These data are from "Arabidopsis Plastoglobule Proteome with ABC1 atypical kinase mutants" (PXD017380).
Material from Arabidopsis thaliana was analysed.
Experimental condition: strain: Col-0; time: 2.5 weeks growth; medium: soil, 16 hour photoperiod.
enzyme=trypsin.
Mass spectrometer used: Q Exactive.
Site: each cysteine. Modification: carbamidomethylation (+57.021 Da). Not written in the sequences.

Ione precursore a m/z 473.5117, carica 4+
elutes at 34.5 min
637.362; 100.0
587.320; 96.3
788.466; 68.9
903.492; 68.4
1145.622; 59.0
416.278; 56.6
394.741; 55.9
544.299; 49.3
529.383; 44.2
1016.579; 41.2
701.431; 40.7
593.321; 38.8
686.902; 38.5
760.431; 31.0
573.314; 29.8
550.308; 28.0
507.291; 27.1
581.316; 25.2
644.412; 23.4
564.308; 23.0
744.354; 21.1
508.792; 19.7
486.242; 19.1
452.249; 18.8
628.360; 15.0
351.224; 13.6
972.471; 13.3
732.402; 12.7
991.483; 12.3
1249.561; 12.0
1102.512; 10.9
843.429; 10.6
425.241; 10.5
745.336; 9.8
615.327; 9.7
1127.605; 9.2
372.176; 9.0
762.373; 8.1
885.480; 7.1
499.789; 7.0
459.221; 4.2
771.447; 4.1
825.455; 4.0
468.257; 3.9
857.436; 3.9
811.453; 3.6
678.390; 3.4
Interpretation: IEEFVKELDSGDLKLR, probability 99%
PTMs: none; Matched intensity: 69%; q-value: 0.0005
Peak identities: 637.362 [y11++] | 788.466 [y7] | 903.492 [y8] | 1145.622 [y10] | 394.741 [y7++] | 529.383 [y4] | 1016.579 [y9] | 701.431 [y6] | 593.321 [y15+++] | 686.902 [y12++] | 760.431 [y13++] | 573.314 [y10++] | 550.308 [y14+++] | 507.291 [y13+++] | 644.412 [y5] | 564.308 [y10-H2O++] | 508.792 [y9++] | 452.249 [y8++] | 628.360 [y11-H2O++] | 351.224 [y6++] | 425.241 [y11+++] | 1127.605 [y10-H2O] | 372.176 [b3] | 885.480 [y8-H2O] | 499.789 [y9-H2O++] | 771.447 [y7-NH3] | 857.436 [b7-H2O] | 678.390 [y12-NH3++]